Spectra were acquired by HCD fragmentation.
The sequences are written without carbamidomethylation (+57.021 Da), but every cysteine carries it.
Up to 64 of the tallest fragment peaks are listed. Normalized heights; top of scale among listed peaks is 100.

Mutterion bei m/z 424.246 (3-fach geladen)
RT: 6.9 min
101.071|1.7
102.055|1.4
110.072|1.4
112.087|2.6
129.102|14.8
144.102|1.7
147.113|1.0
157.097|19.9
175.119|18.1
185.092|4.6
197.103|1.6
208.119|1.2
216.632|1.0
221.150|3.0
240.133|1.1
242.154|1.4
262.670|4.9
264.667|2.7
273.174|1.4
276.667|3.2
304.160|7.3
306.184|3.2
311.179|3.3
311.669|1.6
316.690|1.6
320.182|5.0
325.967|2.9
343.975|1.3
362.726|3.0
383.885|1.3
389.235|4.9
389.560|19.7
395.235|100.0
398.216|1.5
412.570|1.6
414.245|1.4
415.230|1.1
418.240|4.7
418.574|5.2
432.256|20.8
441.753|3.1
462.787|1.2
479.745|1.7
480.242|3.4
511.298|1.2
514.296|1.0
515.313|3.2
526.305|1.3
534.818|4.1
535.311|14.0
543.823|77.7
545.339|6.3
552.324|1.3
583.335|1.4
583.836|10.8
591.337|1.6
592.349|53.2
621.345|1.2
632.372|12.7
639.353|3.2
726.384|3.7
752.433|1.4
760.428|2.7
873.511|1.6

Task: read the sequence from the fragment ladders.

Precursor m/z 424.246, charge 3+, neutral mass 1269.716 Da.

Here is the y series, read from the C-terminus and starting from water plus a proton (19.018):
y1 175.119: +156.101 = R
y2 304.160: +129.041 = E
y3 432.256: +128.096 = K
y4 545.339: +113.083 = L/I
y5 632.372: +87.033 = S
y6 760.428: +128.056 = Q
y7 873.511: +113.083 = L/I
Difference between MH+ and the last y ion: 397.21 = residues not identified by this step

From a start of one proton (1.007), the b ions read from the N-terminal end:
b2 185.092: +184.085 = tentatively P + S, order unknown
b4 398.216: +213.124 = tentatively G + R, or N + V, order unknown
b5 511.298: +113.082 = L/I
b6 639.353: +128.055 = Q
b7 726.384: +87.031 = S

So far the sequence reads [184.085][213.124]LQSLKER, with masses in place of the unread parts. Leu and Ile weigh the same, so both are written L.

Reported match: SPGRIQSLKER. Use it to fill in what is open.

SP accounts for the 184.085 gap (calc. 184.085).
GR accounts for the 213.124 gap (calc. 213.123).
Total: 1269.715 Da calculated, 1269.716 Da from the precursor.

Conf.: very high, 99%
Peak annotations: 175.119 -> y(1), 304.160 -> y(2), 432.256 -> y(3), 216.632 -> y(3)++, 545.339 -> y(4), 273.174 -> y(4)++, 632.372 -> y(5), 316.690 -> y(5)++, 760.428 -> y(6), 873.511 -> y(7), 515.313 -> y(8)++, 543.823 -> y(9)++, 592.349 -> y(10)++, 395.235 -> y(10)+++, 185.092 -> b(2), 398.216 -> b(4), 511.298 -> b(5), 639.353 -> b(6), 320.182 -> b(6)++, 726.384 -> b(7), 414.245 -> y(3)-H2O, 415.230 -> y(3)-NH3, 208.119 -> y(3)-NH3++, 534.818 -> y(9)-H2O++, 535.311 -> y(9)-NH3++, 583.335 -> y(10)-H2O++, 583.836 -> y(10)-NH3++, 621.345 -> b(6)-H2O, 311.179 -> b(6)-H2O++, 311.669 -> b(6)-NH3++, 157.097 -> a(2), 418.240 -> precursor-H2O+++, 418.574 -> precursor-NH3+++, 552.324 -> internal-PGRIQ, 101.071 -> Imm-Q, 102.055 -> Imm-E, 112.087 -> Imm-R-NH3